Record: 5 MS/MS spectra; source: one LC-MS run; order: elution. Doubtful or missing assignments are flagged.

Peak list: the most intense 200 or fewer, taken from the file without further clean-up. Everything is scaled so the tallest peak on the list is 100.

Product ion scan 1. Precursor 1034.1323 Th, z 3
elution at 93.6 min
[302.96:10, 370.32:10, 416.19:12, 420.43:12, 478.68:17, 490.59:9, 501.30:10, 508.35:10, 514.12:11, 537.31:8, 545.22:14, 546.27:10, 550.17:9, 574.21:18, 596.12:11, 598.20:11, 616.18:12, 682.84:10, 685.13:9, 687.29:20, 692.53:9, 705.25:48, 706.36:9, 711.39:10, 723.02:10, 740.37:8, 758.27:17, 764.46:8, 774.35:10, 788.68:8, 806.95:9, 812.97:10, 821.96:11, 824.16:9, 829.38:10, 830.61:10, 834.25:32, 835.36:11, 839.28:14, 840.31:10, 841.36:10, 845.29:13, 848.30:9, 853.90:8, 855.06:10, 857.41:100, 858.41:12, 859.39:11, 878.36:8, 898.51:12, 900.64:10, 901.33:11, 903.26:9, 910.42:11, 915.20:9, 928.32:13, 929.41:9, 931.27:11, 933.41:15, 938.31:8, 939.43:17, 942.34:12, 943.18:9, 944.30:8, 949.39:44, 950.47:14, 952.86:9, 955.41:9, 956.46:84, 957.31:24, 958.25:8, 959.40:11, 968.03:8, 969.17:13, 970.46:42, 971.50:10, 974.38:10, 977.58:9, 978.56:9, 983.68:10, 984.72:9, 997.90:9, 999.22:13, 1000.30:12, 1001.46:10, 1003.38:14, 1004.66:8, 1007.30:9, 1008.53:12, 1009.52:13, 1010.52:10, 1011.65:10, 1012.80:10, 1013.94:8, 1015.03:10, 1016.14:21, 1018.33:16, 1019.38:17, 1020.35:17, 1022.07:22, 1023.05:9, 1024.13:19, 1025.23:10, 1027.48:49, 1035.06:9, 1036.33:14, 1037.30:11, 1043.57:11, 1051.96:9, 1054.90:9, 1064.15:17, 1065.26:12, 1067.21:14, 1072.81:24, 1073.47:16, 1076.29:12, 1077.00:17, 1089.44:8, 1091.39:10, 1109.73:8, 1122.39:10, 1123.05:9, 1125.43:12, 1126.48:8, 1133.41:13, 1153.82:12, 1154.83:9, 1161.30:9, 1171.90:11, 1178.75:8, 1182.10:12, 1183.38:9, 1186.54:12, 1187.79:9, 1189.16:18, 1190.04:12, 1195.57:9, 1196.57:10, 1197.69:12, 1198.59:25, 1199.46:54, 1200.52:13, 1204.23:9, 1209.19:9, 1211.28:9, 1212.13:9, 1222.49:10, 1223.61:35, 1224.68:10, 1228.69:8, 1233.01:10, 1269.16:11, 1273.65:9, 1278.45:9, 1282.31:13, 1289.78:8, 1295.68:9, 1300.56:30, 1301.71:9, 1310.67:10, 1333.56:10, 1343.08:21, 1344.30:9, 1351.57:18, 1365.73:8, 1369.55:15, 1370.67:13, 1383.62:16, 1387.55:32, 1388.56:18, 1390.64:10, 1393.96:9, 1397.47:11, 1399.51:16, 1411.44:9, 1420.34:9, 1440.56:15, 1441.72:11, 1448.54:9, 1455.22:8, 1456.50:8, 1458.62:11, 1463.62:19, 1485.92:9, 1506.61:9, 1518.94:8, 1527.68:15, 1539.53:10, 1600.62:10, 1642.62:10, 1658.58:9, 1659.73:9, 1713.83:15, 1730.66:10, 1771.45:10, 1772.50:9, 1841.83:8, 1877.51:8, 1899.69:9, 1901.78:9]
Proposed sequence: [+229.1629]-SPC[+57.0215]PSVVAPVC[+57.0215]GSDASTYSN[+0.9840]EC[+57.0215]ELQR (80%) or something unlisted (20%)
Measured neutral mass: 3099.375 Da
Peaks accounted for:
416.19: y_3
545.22: y_4
705.25: y_5
834.25: y_6
949.39: y_7
1036.33: y_8
1199.46: y_9
1300.56: y_10
1387.55: y_11
1458.62: y_12
1122.39: y_20++
574.21: b_3
758.27: b_5
956.46: b_7
1027.48: b_8
1223.61: b_10
1383.62: b_11
1527.68: b_13
764.46: b_13++
1713.83: b_15
1901.78: b_17
1198.59: b_21++
1278.45: b_22++
1343.08: b_23++
1399.51: b_24++
1463.62: b_25++
687.29: y_5-H2O
1018.33: y_8-H2O
1019.38: y_8-NH3
1369.55: y_11-H2O
1009.52: b_8-H2O
821.96: b_14++ or y_14-H2O++
857.41: b_6 or b_15++
1440.56: y_12-H2O or b_12
706.36: y_5 isotope
835.36: y_6 isotope
950.47: y_7 isotope
957.31: b_7 isotope
1010.52: b_8-H2O isotope
1037.30: y_8 isotope
1200.52: y_9 isotope
1224.68: b_10 isotope
1301.71: y_10 isotope
1370.67: y_11-H2O isotope
1388.56: y_11 isotope

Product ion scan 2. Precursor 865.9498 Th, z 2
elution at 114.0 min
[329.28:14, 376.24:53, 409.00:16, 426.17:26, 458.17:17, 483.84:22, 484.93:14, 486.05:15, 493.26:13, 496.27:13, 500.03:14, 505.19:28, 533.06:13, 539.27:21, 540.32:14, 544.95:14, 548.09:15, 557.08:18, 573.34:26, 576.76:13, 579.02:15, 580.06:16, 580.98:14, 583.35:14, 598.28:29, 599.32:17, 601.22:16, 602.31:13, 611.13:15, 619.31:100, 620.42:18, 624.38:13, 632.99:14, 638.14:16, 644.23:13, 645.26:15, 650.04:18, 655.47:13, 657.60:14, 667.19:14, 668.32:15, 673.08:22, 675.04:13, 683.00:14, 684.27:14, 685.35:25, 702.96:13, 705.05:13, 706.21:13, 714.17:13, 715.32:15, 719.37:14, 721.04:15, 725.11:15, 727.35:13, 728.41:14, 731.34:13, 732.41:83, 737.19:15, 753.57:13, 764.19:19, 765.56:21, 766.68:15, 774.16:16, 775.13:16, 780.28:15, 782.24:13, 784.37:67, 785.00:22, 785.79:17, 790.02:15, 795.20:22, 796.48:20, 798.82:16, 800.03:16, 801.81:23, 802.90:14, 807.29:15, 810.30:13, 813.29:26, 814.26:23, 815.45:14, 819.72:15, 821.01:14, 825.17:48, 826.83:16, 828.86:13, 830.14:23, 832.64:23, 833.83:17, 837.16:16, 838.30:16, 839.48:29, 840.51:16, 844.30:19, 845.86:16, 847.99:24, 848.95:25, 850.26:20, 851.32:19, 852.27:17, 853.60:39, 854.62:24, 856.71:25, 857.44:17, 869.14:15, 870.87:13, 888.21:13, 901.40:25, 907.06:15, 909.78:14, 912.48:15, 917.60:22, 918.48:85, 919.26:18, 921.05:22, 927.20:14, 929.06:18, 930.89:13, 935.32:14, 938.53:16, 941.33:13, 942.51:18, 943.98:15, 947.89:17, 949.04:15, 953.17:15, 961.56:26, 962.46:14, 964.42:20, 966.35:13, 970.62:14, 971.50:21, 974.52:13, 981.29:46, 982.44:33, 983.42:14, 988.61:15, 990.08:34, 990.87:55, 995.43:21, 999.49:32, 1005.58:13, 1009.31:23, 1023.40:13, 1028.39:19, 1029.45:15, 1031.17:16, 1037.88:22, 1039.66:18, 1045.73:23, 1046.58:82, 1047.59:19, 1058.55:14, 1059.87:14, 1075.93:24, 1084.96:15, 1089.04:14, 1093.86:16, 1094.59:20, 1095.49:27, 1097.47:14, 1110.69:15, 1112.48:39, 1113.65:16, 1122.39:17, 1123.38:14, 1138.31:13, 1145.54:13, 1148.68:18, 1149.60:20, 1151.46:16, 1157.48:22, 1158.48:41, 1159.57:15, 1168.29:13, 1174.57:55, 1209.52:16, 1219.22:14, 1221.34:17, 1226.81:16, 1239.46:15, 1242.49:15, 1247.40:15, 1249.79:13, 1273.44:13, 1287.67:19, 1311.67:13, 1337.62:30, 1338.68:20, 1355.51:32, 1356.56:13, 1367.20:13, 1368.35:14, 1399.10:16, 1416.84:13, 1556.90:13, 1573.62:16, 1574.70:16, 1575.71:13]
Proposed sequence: EANELQQWINEK[+229.1629] (99%)
Modifications: a TMT 6/10/11-plex tag on K12
Precursor error: +0.7 ppm
Intensity explained: 21%
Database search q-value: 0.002
Measured neutral mass: 1729.885 Da
Peaks accounted for:
376.24: y_1
505.19: y_2
619.31: y_3
732.41: y_4
918.48: y_5
1046.58: y_6
1174.57: y_7
1287.67: y_8
685.35: b_6
813.29: b_7
999.49: b_8
1112.48: b_9
1355.51: b_11
1095.49: b_9-NH3
1209.52: b_10-NH3
1337.62: b_11-H2O
620.42: y_3 isotope
1047.59: y_6 isotope
1113.65: b_9 isotope
1338.68: b_11-H2O isotope
1356.56: b_11 isotope

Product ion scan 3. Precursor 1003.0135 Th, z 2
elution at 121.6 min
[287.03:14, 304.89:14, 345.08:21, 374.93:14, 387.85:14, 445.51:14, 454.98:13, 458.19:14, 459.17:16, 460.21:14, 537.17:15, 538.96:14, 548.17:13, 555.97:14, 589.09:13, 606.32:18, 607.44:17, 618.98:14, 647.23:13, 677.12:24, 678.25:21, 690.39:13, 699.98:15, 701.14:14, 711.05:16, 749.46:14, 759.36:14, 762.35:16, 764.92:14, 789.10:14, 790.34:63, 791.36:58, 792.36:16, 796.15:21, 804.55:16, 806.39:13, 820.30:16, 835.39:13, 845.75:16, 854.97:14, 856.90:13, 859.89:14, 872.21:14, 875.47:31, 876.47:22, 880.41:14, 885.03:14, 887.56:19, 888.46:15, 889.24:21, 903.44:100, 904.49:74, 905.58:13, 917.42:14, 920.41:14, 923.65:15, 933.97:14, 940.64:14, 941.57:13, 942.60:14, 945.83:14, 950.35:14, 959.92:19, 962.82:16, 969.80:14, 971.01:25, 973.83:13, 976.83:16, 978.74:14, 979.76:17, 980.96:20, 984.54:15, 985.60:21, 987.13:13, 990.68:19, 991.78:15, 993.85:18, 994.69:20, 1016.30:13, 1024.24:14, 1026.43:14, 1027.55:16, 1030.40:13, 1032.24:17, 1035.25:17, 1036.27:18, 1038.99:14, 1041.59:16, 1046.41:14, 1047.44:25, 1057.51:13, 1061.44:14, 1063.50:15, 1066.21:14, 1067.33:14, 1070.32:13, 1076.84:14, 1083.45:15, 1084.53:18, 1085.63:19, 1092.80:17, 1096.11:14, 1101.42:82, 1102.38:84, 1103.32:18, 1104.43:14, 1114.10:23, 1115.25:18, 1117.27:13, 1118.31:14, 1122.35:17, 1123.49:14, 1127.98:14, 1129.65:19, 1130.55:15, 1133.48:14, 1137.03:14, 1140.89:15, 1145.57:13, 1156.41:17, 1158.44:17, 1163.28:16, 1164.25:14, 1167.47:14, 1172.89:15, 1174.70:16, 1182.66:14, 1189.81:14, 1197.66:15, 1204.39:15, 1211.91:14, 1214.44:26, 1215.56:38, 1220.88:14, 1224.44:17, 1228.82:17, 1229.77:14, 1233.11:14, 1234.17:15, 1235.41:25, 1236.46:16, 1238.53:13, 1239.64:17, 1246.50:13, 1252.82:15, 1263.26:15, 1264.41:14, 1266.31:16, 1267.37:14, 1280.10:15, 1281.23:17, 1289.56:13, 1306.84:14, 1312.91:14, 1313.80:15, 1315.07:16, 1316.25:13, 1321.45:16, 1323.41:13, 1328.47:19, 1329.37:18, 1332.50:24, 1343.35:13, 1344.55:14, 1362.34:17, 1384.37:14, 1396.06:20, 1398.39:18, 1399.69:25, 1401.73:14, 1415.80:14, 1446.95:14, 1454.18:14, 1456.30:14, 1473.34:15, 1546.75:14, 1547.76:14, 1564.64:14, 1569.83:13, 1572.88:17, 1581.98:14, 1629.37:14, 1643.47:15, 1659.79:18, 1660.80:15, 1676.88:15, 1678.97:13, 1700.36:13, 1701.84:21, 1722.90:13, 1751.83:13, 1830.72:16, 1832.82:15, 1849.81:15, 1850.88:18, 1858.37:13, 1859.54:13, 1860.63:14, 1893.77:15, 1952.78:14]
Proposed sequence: [+229.1629]-DNFALIPEGTN[+0.9840]GIEER (55%) or something unlisted (45%)
Measured neutral mass: 2004.012 Da
Peaks accounted for:
1102.38: y_10
1215.56: y_11
1399.69: y_13
1546.75: y_14
1660.80: y_15
345.08: b_1
459.17: b_2
606.32: b_3
790.34: b_5
903.44: b_6
1701.84: b_14
287.03: y_2-NH3
762.35: a_5
875.47: a_6
993.85: precursor-H2O++
904.49: b_6 isotope
1103.32: y_10 isotope
1547.76: y_14 isotope

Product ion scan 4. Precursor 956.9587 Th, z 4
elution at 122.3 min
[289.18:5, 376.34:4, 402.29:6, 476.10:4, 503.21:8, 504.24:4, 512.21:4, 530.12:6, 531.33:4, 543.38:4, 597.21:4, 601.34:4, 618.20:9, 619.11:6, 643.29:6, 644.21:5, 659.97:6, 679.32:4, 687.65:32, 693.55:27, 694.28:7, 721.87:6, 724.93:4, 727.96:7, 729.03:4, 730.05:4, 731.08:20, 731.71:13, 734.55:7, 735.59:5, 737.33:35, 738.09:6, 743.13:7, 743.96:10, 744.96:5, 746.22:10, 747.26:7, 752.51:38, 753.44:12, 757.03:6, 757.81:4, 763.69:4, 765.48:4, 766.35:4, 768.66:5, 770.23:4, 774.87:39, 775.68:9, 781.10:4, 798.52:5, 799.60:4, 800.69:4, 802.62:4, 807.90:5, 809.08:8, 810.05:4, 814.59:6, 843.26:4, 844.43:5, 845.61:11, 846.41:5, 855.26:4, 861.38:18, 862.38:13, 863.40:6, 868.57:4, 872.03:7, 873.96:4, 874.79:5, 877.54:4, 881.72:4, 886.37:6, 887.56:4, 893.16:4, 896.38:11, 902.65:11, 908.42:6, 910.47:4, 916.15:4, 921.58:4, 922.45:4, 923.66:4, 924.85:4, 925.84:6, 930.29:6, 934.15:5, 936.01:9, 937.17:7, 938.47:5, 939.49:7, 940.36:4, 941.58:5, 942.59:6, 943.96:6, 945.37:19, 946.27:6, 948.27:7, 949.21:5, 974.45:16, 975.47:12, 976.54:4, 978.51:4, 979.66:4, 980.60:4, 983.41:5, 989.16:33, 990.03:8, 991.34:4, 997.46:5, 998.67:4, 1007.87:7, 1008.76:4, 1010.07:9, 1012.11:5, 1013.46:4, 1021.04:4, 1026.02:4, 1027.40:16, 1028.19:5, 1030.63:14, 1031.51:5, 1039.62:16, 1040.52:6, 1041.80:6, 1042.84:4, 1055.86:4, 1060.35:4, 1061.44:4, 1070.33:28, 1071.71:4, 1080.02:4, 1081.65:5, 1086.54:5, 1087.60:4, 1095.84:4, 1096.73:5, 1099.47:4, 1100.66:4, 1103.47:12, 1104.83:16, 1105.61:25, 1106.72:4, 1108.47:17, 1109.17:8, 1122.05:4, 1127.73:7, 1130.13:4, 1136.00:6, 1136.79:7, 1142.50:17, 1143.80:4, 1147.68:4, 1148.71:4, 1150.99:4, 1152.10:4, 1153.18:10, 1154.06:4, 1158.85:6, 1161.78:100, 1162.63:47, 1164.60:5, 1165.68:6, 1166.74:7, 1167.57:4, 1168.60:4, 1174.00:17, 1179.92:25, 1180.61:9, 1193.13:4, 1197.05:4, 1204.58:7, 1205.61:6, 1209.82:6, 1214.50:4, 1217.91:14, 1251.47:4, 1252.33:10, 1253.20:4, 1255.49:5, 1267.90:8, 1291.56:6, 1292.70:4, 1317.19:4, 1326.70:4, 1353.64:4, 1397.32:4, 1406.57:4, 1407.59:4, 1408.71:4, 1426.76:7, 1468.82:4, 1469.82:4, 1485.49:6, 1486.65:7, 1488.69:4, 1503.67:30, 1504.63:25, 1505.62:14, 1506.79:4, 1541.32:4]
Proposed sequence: [+229.1629]-DIASTPHELYRN[+0.9840]DYATMLPDSTEIDQDTINR (75%) or [+229.1629]-DIASTPHELYR[+0.9840]NDYATMLPDSTEIDQDTINR (5%) or something unlisted (20%)
Measured neutral mass: 3823.806 Da
Peaks accounted for, assuming the first:
289.18: y_2
402.29: y_3
503.21: y_4
618.20: y_5
746.22: y_6
861.38: y_7
974.45: y_8
1103.47: y_9
1204.58: y_10
1291.56: y_11
1406.57: y_12
1503.67: y_13
752.51: y_13++
809.08: y_14++
989.16: b_15++
1039.62: b_16++
693.55: b_16+++
1104.83: b_17++
737.33: b_17+++
1161.78: b_18++
774.87: b_18+++
845.61: b_20+++
1027.40: b_25+++
1108.47: b_27+++
1179.92: b_29+++
1217.91: b_30+++
1030.63: b_16-H2O++
862.38: y_7 isotope
975.47: y_8 isotope
1205.61: y_10 isotope
1292.70: y_11 isotope
1504.63: y_13 isotope

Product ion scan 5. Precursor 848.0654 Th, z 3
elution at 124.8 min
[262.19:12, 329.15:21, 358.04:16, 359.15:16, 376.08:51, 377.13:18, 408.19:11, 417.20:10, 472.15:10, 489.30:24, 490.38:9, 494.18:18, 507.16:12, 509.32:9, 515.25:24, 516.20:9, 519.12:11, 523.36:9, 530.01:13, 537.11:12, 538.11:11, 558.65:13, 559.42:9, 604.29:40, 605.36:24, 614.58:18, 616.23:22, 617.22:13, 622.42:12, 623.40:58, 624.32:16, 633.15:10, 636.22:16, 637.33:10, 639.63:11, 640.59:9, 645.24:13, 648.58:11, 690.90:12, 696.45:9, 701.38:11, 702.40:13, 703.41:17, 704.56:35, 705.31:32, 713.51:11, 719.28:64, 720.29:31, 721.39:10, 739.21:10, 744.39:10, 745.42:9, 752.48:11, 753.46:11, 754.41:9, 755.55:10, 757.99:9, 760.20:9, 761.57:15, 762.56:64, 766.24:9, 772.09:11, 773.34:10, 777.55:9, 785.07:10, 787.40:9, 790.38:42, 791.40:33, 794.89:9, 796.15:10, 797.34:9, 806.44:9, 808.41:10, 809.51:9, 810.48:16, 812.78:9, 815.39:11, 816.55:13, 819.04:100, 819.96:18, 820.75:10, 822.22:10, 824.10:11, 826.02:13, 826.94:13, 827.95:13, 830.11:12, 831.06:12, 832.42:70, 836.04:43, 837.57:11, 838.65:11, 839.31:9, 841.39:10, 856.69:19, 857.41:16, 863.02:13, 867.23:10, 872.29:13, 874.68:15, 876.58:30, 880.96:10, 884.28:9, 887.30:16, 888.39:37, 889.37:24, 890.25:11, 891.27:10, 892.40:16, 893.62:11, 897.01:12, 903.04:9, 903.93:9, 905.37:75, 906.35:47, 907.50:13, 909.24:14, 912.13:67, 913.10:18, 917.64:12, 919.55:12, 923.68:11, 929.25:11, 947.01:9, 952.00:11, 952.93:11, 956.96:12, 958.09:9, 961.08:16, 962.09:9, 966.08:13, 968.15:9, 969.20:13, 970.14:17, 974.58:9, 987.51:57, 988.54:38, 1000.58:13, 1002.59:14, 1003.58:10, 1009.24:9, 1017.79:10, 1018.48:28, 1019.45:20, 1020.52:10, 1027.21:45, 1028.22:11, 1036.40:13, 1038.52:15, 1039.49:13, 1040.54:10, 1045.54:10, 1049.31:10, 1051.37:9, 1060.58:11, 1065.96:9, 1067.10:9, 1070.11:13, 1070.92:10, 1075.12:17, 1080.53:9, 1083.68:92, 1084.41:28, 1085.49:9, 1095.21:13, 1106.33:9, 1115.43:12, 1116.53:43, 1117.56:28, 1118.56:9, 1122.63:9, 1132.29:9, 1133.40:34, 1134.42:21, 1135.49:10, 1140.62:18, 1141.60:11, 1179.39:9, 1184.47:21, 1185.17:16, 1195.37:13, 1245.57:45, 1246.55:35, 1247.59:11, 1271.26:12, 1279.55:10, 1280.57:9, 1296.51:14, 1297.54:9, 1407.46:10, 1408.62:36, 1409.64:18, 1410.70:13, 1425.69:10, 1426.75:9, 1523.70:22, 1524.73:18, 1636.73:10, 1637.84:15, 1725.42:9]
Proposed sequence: [+229.1629]-VWTSGQVEEYDLDADDINSR selected as M+1 (85%) or something unlisted (15%)
Modifications: a TMT 6/10/11-plex tag on the N-terminus
Intensity explained: 45%
Measured neutral mass: 2541.174 Da (M+1 peak)
Peaks accounted for:
262.19: y_2
376.08: y_3
489.30: y_4
604.29: y_5
719.28: y_6
790.38: y_7
905.37: y_8
1018.48: y_9
1133.40: y_10
1296.51: y_11
713.51: y_12++
329.15: b_1
515.25: b_2
616.23: b_3
703.41: b_4
888.39: b_6
987.51: b_7
1116.53: b_8
1245.57: b_9
623.40: b_9++
1408.62: b_10
705.31: b_10++
1523.70: b_11
762.56: b_11++
1636.73: b_12
819.04: b_12++
876.58: b_13++
912.13: b_14++
1027.21: b_16++
1083.68: b_17++
1140.62: b_18++
887.30: y_8-H2O
377.13: y_3 isotope
490.38: y_4 isotope
516.20: b_2 isotope
720.29: y_6 isotope
889.37: b_6 isotope
906.35: y_8 isotope
988.54: b_7 isotope
1019.45: y_9 isotope
1117.56: b_8 isotope
1134.42: y_10 isotope
1246.55: b_9 isotope
1297.54: y_11 isotope
1409.64: b_10 isotope
1524.73: b_11 isotope

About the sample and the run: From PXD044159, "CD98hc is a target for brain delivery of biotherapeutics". Sample from Homo sapiens. The study engineers an Fc-based transport vehicle binding CD98hc (SLC3A2) to carry antibodies across the blood-brain barrier, and characterises its kinetics and biodistribution in knock-in mice and cynomolgus monkeys. These runs are TMT-multiplexed proteomics of isolated brain vessels (capillaries), likely used to profile membrane transporter targets such as CD98hc at the blood-brain barrier. The runs are two TMT sets, each split into 8 high-pH fractions. Protease: trypsin. MS2 spectra: CID, acquired on Orbitrap Fusion. Fragment m/z values are accurate only to about 0.5.